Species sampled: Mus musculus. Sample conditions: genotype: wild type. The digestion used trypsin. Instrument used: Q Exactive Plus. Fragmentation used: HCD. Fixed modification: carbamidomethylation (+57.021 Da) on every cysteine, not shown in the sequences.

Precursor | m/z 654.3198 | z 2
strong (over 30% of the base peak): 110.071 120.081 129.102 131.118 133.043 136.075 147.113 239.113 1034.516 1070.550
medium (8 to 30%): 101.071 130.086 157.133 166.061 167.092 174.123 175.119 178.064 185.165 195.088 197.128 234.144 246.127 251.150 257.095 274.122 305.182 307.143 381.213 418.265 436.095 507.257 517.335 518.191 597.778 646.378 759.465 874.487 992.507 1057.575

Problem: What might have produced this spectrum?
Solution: ICCDLEVLASK
Match confidence: confident
Next best: nothing close

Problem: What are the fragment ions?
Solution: 129.102 y1-H2O, 130.086 y1-NH3, 133.043 imm C(cam), 147.113 y1, 234.144 y2, 246.127 a2, 274.122 b2, 305.182 y3, 418.265 y4, 436.095 internal CCD, 517.335 y5, 518.191 internal CDLE, 597.778 y10^2, 646.378 y6, 759.465 y7, 874.487 y8, 1034.516 y9

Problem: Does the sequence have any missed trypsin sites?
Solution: None were missed.

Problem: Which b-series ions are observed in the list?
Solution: b2.

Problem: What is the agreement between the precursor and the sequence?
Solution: Calculation gives m/z 654.3203, hence an error of -0.8 ppm.